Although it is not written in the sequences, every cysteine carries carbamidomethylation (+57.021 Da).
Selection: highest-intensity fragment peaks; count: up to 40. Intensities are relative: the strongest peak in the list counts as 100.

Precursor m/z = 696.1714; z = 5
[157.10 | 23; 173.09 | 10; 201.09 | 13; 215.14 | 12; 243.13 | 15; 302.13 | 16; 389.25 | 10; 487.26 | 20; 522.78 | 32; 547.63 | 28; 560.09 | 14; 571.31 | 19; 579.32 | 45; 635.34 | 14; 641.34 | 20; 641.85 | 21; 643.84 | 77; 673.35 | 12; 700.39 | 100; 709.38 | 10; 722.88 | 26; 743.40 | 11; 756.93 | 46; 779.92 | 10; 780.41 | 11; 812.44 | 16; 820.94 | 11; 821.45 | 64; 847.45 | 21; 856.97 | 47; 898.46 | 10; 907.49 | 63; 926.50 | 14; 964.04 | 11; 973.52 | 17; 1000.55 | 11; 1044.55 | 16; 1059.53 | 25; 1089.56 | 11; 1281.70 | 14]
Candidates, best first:
- IGVGAPVYM[Oxidation]AAVLEYLTAEILELAGNAARDNKK (90%)
Theoretical neutral mass: 3475.8385 Da | Bonds covered: 11 of 32 | From protein: Core histone macro-H2A.1 (MACROH2A1, O75367) | Location: 41-73 | Protein's organism: Homo sapiens | Order not shown by the fragments: I1-Y15, G25-D30, N31-K33
Assignments: y3 at 389.25, y9 at 973.52, y9 2+ at 487.26, y10 at 1044.55, y10 2+ at 522.78, y11 2+ at 579.32, y12 2+ at 643.84, y13 2+ at 700.39, y14 2+ at 756.93, y15 2+ at 821.45, y16 2+ at 856.97, y17 2+ at 907.49, y18 2+ at 964.04, y12-NH3 2+ at 635.34, y15-H2O 2+ at 812.44, int(GV) at 157.10, int(TA) at 173.09, int(AE) at 201.09, int(LT) at 215.14, int(LE) at 243.13, int(TAE) at 302.13

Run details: The sample is from Homo sapiens. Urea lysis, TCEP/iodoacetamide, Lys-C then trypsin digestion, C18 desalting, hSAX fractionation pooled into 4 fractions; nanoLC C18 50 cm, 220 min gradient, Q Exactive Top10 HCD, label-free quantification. Conditions of this sample: strain: NB4; material: cells; medium: RPMI-1640; method: label-free nanoLC-MS/MS, Q Exactive, Top10 HCD. Digestion: trypsin. Method used for fragmentation: HCD.